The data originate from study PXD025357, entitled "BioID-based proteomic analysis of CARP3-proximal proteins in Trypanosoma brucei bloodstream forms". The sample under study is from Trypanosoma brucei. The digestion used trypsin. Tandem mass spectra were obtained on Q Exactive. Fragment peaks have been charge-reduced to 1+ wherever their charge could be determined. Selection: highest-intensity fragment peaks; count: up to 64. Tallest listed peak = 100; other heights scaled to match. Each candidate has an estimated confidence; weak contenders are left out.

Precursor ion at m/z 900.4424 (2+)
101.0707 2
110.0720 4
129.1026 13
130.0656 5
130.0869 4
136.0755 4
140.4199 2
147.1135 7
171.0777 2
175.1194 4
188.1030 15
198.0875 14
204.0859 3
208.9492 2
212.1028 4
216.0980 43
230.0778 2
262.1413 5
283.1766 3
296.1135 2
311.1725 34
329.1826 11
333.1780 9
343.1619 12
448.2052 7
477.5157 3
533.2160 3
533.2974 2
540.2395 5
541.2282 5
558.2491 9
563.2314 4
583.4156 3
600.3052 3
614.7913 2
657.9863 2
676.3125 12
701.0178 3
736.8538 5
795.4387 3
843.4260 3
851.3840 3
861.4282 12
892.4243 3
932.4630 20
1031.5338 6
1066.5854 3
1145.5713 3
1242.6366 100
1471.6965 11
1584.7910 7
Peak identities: y1-H2O = 129.1026 | y1-NH3 = 130.0869 | y1 = 147.1135 | a2 = 188.1030 | b2-H2O = 198.0875 | internal PN = 212.1028 | b2 = 216.0980 | internal ND = 230.0778 | y2 = 262.1413 | b3-H2O = 311.1725 | b3 = 329.1826 | y3 = 333.1780 | internal IND = 343.1619 | y4 = 448.2052 | b5-H2O = 540.2395 | b5-NH3 = 541.2282 | b5 = 558.2491 | y5 = 563.2314 | y6 = 676.3125 | y16^2+ = 843.4260 | b8-NH3 = 851.3840 | y8 = 861.4282 | y9 = 932.4630 | y10 = 1031.5338 | y11 = 1145.5713 | y12 = 1242.6366 | y14 = 1471.6965 | y15 = 1584.7910
ID: NTINDPNVAGKLDDADK [0.99]
Modified residues: none
Calculated monoisotopic mass: 1798.8697 Da
Cleavages seen: 14 of 16
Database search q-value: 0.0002
Measured neutral mass: 1798.870 Da
Stretches of unproven order: N4-D5, G10-K11